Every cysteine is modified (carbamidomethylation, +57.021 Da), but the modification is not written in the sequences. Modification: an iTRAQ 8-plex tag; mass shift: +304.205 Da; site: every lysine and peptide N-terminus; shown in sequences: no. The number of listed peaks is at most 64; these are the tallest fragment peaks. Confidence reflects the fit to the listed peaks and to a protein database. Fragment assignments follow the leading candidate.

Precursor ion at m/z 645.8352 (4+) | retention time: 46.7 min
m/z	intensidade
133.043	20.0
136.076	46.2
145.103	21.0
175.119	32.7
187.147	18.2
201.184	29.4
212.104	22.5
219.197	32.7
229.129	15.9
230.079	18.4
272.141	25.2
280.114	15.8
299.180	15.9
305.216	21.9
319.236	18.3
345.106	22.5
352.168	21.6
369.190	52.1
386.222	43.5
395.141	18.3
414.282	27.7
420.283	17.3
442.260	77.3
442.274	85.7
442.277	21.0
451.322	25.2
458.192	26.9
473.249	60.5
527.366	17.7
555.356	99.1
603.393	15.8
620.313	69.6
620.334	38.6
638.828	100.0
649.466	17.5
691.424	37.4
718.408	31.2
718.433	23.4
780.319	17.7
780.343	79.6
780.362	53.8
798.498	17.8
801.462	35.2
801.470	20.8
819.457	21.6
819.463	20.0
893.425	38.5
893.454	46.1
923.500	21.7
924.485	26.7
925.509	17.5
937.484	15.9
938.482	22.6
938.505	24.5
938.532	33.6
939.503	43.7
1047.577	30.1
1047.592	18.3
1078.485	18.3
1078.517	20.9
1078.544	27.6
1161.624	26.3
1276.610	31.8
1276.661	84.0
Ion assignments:
m/z 175.119: y1
m/z 386.222: y3
m/z 473.249: y4
m/z 620.313: y5
m/z 780.343: y6
m/z 893.425: y7
m/z 1078.517: y9
m/z 442.274: b1
m/z 555.356: b2
m/z 718.408: b3
m/z 819.463: b4
m/z 1047.577: b6
m/z 1161.624: b8
m/z 1276.661: b9
m/z 638.828: b9^2+
m/z 272.141: y2-NH3
m/z 369.190: y3-NH3
m/z 801.462: b4-H2O
m/z 414.282: a1
m/z 527.366: a2
m/z 212.104: int(PN)
m/z 230.079: int(DGG)
m/z 345.106: int(DGGD)
m/z 395.141: int(CFS)
m/z 133.043: immonium C(cam)
m/z 136.076: immonium Y
Call: HLYTLDGGDIINALCFSPNR [0.99]
Modifications: only the fixed ones | Monoisotopic mass: 2579.3109 Da | Precursor error: +0.3 ppm | Share of listed intensity explained: 53% | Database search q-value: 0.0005 | Source protein: Small ribosomal subunit protein RACK1 (RACK1, A0ABI7Z9T3) | Precursor neutral mass: 2579.312 Da

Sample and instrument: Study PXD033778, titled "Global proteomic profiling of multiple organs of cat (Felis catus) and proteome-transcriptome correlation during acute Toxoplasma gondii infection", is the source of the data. The sample analysed here came from Felis catus. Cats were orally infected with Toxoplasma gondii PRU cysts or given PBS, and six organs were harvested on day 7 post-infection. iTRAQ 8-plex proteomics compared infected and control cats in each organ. Sample details: time: 7 days post-infection. The peptides result from digestion with trypsin. Source instrument: TripleTOF 5600.